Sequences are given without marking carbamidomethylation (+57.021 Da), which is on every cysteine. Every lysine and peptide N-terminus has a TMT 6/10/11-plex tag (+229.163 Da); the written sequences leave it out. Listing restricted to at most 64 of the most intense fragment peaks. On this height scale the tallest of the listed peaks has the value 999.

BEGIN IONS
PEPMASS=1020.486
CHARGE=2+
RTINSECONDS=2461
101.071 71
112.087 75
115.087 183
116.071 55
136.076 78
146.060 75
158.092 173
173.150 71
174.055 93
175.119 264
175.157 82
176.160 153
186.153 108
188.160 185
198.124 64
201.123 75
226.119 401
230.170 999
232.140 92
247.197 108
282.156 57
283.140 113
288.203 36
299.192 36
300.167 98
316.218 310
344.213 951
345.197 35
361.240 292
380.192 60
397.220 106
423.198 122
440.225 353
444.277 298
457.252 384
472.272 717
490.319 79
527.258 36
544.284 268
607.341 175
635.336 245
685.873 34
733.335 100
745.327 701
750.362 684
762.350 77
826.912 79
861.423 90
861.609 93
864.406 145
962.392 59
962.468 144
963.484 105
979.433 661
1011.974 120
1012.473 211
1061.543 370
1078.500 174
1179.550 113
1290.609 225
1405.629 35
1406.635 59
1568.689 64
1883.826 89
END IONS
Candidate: NQYDNDVTVW[Dioxidation]SPQGR
Certainty: probable
Close rivals: none
Modifications: dioxidation on W10; Elemental formula: C84[13C]4H131N24[15N]O31; Calculated monoisotopic mass: 2038.9547 Da; Explained intensity: 80%; Bond coverage: 13 of 14; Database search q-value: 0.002; Source protein: Proteasome subunit alpha type-1 (Psma1, Q9R1P4); Protein positions: 4-18; Neutral mass: 2038.957 Da; Order taken from the database: P12-Q13
Assignments: Imm-Q 101.071, Imm-R-NH3 112.087, Imm-Y 136.076, y1-NH3+ 158.092, y1+ 175.119, internal PQ-CO 198.124, internal VT 201.123, internal PQ 226.119, cleaved tag 230.170, y2+ 232.140, internal PQG 283.140, a1+ 316.218, b1+ 344.213, y4-NH3+ 440.225, a2+ 444.277, y4+ 457.252, b2+ 472.272, y5-NH3+ 527.258, y5+ 544.284, a3+ 607.341, b3+ 635.336, b4-NH3+ 733.335, y6-NH3+ 745.327, b4+ 750.362, y6+ 762.350, y7+ 861.423, b5+ 864.406, y8+ 962.468, b6+ 979.433, precursor-NH3++ 1011.974, precursor-NH3++ isotope 1012.473, y9+ 1061.543, b7+ 1078.500, b8+ 1179.550, y11+ 1290.609, y12+ 1405.629, y12+ isotope 1406.635, y13+ 1568.689

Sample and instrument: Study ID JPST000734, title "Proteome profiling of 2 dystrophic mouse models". Taxonomy: Mus musculus. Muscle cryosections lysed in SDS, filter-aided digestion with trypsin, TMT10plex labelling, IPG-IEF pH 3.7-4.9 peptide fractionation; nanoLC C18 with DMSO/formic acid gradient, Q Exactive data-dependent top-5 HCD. Experimental condition: strain: C57BL/6 background; material: tibialis anterior muscle; health: mixed: healthy and Duchenne muscular dystrophy models; time: 16 weeks of age; multiplexed genotypes: wild type, mdx, mdx52 (3 mice each); fraction: IEF fraction 25. enzyme=trypsin. Acquisition: HCD on Q Exactive.